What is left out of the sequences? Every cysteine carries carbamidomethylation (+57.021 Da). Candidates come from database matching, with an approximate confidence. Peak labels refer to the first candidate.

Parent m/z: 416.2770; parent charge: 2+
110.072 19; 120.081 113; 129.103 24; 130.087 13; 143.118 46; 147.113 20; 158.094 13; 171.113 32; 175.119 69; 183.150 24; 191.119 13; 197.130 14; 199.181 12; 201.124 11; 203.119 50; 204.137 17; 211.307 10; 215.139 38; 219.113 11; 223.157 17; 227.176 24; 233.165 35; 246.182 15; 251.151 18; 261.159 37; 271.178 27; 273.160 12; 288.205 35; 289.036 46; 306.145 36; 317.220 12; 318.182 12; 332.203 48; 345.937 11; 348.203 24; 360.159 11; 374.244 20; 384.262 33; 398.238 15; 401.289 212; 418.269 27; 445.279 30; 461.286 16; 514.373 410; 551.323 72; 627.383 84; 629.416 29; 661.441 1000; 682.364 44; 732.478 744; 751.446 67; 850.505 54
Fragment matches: 175.119 = y1, 288.205 = y2, 401.289 = y3, 514.373 = y4, 661.441 = y5, 732.478 = y6, 171.113 = b2, 318.182 = b3, 158.094 = y1-17, 271.178 = y2-17, 384.262 = y3-17, 143.118 = a2, 191.119 = internal AF-28, 199.181 = internal LL-28, 219.113 = internal AF, 227.176 = internal LL, 233.165 = internal FL-28, 261.159 = internal FL, 374.244 = internal FLL, 120.081 = F immonium
Likeliest peptide: VAFLLLR (0.99)
Modifications: none
Elemental formula: C41H70N10O8
Theoretical neutral mass: 830.5378 Da
Precursor error: +2.0 ppm
Intensity explained: 76%
Backbone bonds with an ion: 6 of 6
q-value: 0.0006
Observed mass: 830.539 Da

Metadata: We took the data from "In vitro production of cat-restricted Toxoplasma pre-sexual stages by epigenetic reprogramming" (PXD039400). Organisms in this study: Homo sapiens and Toxoplasma gondii RH. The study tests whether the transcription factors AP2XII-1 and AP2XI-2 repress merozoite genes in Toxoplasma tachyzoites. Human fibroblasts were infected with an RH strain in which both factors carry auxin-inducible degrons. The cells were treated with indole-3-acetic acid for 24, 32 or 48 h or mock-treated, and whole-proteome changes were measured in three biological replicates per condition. Sample conditions: strain: RH AP2XII-1 mAID / AP2XI-2 mAID; material: infected human foreskin fibroblast cells; genotype: AP2XII-1 and AP2XI-2 conditional double knockdown (auxin-inducible degron); treatment: indole-3-acetic acid (AP2 depletion); time: 48 h; medium: DMEM with 10% fetal bovine serum. The protease here was trypsin. The instrument was Q Exactive HF.